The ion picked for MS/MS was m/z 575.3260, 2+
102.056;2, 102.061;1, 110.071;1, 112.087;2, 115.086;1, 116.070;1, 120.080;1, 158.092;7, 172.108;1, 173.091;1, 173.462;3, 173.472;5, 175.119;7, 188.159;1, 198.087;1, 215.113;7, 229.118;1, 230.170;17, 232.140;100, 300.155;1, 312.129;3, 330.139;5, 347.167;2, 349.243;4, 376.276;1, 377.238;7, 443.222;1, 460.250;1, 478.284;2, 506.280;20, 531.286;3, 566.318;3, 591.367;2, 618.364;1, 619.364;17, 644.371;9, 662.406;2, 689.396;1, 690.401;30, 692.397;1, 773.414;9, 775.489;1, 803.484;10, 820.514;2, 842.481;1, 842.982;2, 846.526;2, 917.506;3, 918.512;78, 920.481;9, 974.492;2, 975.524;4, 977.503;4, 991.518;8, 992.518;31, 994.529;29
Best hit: (tmt)-FELALDGR
Confidence: 99%
Explained intensity: 75%
Cleavages seen: 7 of 7
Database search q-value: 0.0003
Source protein: ubiquitinyl hydrolase 1 (CTHT_0061210, G0SF90)
Residues: 902-909
Measured neutral mass: 1148.637 Da
Peak assignments:
102.056: imm. E
112.087: imm. R-NH3
120.080: imm. F
158.092: y_1-NH3
175.119: y_1
215.113: y_2-NH3
229.118: LD internal
230.170: intact tag
232.140: y_2
300.155: ALD internal
330.139: y_3-NH3
347.167: y_3
349.243: a_1
377.238: b_1
443.222: y_4-NH3
460.250: y_4
478.284: a_2
506.280: b_2
531.286: y_5
566.318: precursor-H2O^2
591.367: a_3
619.364: b_3
644.371: y_6
662.406: a_4
690.401: b_4
773.414: y_7
775.489: a_5
803.484: b_5
918.512: b_6
975.524: b_7

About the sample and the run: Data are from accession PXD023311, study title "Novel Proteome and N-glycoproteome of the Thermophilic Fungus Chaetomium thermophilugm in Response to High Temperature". Sample from Thermochaetoides thermophila. The digesting enzyme was trypsin. Precursors were fragmented using HCD; instrument: Q Exactive Plus.